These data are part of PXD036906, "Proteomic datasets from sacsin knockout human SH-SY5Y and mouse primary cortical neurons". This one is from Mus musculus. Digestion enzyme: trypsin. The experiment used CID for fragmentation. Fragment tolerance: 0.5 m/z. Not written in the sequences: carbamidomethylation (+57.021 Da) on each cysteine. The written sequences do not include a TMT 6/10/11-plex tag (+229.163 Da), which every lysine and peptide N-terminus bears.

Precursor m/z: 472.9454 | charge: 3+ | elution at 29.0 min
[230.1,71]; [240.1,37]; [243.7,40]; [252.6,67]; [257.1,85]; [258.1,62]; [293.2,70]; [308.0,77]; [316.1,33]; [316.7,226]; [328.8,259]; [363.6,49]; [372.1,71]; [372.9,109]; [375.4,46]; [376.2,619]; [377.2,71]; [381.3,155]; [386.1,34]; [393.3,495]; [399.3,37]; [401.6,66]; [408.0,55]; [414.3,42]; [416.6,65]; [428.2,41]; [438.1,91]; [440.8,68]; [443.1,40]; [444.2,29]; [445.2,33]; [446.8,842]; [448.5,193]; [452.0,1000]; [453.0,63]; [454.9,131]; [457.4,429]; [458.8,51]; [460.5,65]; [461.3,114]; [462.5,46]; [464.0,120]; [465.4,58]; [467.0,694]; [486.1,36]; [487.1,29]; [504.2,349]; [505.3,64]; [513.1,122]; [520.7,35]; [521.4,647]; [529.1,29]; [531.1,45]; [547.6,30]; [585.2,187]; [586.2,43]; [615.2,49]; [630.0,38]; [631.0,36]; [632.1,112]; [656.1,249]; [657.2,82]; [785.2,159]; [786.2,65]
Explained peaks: y1 376.2; y2 504.2; y3 632.1; y3++ 316.7; y4++ 381.3; y5++ 416.6; b3 585.2; b4 656.1; b4++ 328.8; b5 785.2; b5++ 393.3; b6++ 457.4; b7++ 521.4; parent-H2O+++ 467.0; y1 isotope 377.2; y2 isotope 505.3; b3 isotope 586.2; b4 isotope 657.2; b5 isotope 786.2
Top candidate: QQVAEQQK [almost certain]
Modifications: only the fixed ones; Calculated monoisotopic mass: 1415.8138 Da; Precursor error: +0.4 ppm; Intensity explained: 53%; Bond coverage: 5 of 7; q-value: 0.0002; From protein: DENN domain-containing protein 4B (Dennd4b, Q3U1Y4); Location: 909-916; Species: Mus musculus; Measured neutral mass: 1415.814 Da; Residues whose order the peaks leave open: Q1-V3